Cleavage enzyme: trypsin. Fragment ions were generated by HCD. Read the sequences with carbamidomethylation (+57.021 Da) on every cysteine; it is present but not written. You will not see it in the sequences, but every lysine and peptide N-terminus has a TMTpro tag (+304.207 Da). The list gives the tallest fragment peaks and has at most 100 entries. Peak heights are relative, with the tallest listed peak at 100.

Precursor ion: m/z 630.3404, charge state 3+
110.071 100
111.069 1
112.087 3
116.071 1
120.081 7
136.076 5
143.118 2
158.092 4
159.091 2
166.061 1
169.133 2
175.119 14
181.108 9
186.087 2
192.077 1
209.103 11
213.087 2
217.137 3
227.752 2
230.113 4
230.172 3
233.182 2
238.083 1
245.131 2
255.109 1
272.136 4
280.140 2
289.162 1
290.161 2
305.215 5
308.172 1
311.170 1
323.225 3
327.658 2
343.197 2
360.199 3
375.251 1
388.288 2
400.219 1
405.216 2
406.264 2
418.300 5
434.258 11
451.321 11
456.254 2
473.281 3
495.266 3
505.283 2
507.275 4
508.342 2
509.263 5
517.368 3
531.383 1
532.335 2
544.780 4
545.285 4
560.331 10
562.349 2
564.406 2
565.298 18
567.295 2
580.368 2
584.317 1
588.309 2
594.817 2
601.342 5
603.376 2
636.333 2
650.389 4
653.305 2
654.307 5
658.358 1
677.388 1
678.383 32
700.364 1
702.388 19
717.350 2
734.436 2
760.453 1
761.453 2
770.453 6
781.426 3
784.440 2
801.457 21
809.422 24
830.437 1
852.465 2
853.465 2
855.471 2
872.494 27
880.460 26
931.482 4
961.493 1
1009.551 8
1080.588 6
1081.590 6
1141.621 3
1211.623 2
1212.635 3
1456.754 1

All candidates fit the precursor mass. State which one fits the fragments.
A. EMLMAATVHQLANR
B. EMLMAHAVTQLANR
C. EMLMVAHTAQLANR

Answer: B, EMLMAHAVTQLANR.

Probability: 99%
Identified fragments: imm H 110.071 | imm R-NH3 112.087 | y1-NH3 158.092 | y1 175.119 | int AH-CO 181.108 | int AN 186.087 | int AH 209.103 | int ML-CO 217.137 | int TQ 230.113 | int ML 245.131 | y2-NH3 272.136 | int AHA 280.140 | y2 289.162 | intact tag 305.215 | int HAV 308.172 | int TQL 343.197 | y3 360.199 | int AVTQ 400.219 | a1 406.264 | b1 434.258 | y4-NH3 456.254 | y4 473.281 | y9^2 505.283 | b6^2 509.263 | b7^2 544.780 | b7^2+i 545.285 | b2 565.298 | y5-NH3 584.317 | y5 601.342 | a3 650.389 | b3 678.383 | y6 702.388 | a4 781.426 | y7 801.457 | b4 809.422 | a5 852.465 | a5+i 853.465 | y8-NH3 855.471 | y8 872.494 | b5 880.460 | y9 1009.551 | y10 1080.588 | y10+i 1081.590 | y11 1211.623 | y11+i 1212.635